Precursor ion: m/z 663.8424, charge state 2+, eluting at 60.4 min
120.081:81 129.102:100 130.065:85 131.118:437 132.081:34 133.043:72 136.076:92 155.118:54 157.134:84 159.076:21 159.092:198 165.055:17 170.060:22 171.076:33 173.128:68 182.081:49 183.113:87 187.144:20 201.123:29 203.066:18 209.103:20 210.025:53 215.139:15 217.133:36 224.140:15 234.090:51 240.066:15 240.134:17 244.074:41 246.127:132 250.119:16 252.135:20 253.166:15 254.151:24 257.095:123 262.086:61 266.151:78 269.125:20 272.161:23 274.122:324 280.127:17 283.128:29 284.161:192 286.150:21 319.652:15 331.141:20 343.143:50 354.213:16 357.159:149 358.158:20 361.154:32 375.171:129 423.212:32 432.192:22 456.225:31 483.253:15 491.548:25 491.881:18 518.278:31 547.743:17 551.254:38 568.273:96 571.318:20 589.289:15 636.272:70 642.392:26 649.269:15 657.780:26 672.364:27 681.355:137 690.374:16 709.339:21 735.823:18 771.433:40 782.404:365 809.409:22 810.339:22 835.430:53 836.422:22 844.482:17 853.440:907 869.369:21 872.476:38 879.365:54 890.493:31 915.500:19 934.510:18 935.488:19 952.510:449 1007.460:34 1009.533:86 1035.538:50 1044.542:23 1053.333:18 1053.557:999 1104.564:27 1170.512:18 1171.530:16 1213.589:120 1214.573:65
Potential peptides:
1. LC(cam)TVATLRETY, confident, 99%
Elemental formula: C57H95N15O19S
Monoisotopic mass: 1325.6649 Da
Intensity explained: 63%
Cleavages seen: 10 of 10
Protein match: Albumin (ALB, P02768)
Residues: 98-108
Protein's organism: Homo sapiens
Neutral mass: 1325.670 Da
Termini: one end was not made by the enzyme
Assigned peaks: 1053.56 -> y9, 853.44 -> y7, 952.51 -> y8, 782.40 -> y6, 274.12 -> b2, 357.16 -> b3-H2O, 681.36 -> y5, 246.13 -> a2, 375.17 -> b3, 1213.59 -> y10, 568.27 -> y4, 136.08 -> imm Y, 183.11 -> int. TV-H2O, 133.04 -> imm C(cam), 173.13 -> int. TV-CO, 262.09 -> int. C(cam)T, 835.43 -> y7-H2O, 234.09 -> int. C(cam)T-CO, 343.14 -> int. C(cam)TV-H2O, 1035.54 -> y9-H2O, 182.08 -> y1, 244.07 -> int. C(cam)T-H2O, 361.15 -> int. C(cam)TV, 456.23 -> b4-H2O, 518.28 -> y9-H2O^2, 201.12 -> int. TV, 283.13 -> y2, 254.15 -> int. TVA-H2O, 272.16 -> int. TVA, 1044.54 -> b9, 432.19 -> int. C(cam)TVA, 836.42 -> y7-NH3, 286.15 -> int. RE, 187.14 -> int. TL-CO, 935.49 -> y8-NH3, 915.50 -> b8, 934.51 -> y8-H2O, 215.14 -> int. TL

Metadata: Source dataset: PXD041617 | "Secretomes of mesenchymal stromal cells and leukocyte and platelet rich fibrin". Sample: Homo sapiens. Protease: trypsin. The measurements used LTQ Orbitrap Elite as the mass spectrometer and HCD for fragmentation.